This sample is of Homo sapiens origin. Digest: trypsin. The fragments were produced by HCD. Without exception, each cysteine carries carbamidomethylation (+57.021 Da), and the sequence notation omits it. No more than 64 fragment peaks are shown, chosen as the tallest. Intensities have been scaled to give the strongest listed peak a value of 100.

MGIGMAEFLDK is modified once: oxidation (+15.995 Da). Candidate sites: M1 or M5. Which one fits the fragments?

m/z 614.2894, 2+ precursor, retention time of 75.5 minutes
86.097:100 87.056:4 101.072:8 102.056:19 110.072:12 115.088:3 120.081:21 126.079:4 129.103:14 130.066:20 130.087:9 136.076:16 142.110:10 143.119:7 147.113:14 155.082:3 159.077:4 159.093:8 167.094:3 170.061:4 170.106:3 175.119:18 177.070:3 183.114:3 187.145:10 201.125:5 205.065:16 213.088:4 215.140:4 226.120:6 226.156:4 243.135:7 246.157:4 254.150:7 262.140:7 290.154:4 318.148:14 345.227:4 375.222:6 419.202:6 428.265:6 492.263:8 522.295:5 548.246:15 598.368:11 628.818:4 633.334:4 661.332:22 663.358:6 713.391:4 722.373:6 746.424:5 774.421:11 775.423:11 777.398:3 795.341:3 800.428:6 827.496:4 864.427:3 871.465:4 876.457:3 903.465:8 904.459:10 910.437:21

A modification at M1 accounts for b2 at 205.065, b3 at 318.148 and y8 at 910.437, whereas one at M5 does not. The site is M1, that is, M(ox)GIGMAEFLDK.

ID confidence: 0.99
Matched peaks: Imm-L/I 86.10; Imm-E 102.06; Imm-F 120.08; y1-H2O 129.10; y1-NH3 130.09; y1 147.11; a2 177.07; b2 205.07; b3-CH4SO 254.15; y2 262.14; a3 290.15; b3 318.15; y3 375.22; y4 522.30; y6 722.37; y8 910.44
Probably co-isolated: RFDEILEASDGIM(ox)VAR (3+, m/z 613.31): y1 175.12; y2 246.16; y3 345.23; b3 419.20; y4 492.26; b4 548.25; b5 661.33; b6 774.42; y7 777.40; y8 864.43; b7 903.47